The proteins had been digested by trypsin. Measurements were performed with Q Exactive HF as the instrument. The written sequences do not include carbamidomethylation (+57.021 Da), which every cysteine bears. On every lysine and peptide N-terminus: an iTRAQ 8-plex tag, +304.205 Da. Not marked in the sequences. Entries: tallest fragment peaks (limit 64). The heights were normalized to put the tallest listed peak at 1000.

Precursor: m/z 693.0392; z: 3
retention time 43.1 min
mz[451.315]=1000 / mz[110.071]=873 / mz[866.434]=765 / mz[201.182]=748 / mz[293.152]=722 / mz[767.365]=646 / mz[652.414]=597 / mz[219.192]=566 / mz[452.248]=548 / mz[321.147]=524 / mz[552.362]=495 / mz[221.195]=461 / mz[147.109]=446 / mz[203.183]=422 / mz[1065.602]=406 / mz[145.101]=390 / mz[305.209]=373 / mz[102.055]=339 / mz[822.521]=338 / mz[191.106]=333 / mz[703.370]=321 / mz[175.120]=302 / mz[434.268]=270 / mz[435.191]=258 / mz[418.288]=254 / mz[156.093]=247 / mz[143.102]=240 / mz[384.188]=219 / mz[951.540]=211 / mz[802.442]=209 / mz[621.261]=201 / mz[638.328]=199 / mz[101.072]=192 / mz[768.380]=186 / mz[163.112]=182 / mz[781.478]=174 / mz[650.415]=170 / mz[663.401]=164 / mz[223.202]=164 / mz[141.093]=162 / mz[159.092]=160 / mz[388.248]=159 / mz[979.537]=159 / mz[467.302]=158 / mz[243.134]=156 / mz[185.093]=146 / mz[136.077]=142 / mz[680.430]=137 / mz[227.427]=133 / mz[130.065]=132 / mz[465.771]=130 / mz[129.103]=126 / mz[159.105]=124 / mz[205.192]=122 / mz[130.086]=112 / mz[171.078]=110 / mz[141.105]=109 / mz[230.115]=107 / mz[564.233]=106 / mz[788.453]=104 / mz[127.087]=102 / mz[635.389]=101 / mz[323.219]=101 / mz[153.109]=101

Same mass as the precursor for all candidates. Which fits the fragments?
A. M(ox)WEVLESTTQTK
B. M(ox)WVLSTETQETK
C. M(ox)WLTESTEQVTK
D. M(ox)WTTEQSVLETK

A, i.e. M(ox)WEVLESTTQTK.

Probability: 99%
Assigned peaks: 451.315 [y1], 866.434 [b4], 767.365 [b3], 452.248 [b1], 552.362 [y2], 102.055 [immonium E], 703.370 [b3-CH4SO], 951.540 [y6-H2O], 802.442 [b4-CH4SO], 638.328 [b2], 101.072 [immonium Q], 781.478 [y4], 663.401 [y3-NH3], 159.092 [immonium W], 979.537 [b5], 680.430 [y3]